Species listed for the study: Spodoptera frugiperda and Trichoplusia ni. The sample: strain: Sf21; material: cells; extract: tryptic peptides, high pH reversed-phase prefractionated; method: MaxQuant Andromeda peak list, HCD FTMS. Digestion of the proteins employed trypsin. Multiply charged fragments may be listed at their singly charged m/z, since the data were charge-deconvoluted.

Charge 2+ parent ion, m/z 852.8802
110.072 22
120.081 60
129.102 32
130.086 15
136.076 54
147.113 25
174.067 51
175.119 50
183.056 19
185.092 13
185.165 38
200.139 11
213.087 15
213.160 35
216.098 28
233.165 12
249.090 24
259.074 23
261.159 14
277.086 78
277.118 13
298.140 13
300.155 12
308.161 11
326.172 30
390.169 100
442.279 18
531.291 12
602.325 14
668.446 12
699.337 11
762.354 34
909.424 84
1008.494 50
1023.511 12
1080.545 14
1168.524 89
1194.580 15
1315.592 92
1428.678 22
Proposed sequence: M[+15.9949]ELFC[+57.0215]VFC[+57.0215]ANIER - near certain
Elemental formula: C73H113N19O22S3
Calculated monoisotopic mass: 1703.7470 Da
Error: -0.7 ppm
Bonds covered: 9 of 12
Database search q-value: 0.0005
Observed mass: 1703.746 Da
Peak identities: 120.081 imm(F) | 175.119 y_1 | 213.087 b_2-CH4SO | 233.165 int LF-CO | 249.090 a_2 | 259.074 b_2-H2O | 261.159 int LF | 277.086 b_2 | 326.172 b_3-CH4SO | 390.169 b_3 | 531.291 y_4 | 602.325 y_5 | 762.354 y_6 | 909.424 y_7 | 1008.494 y_8 | 1168.524 y_9 | 1315.592 y_10 | 1428.678 y_11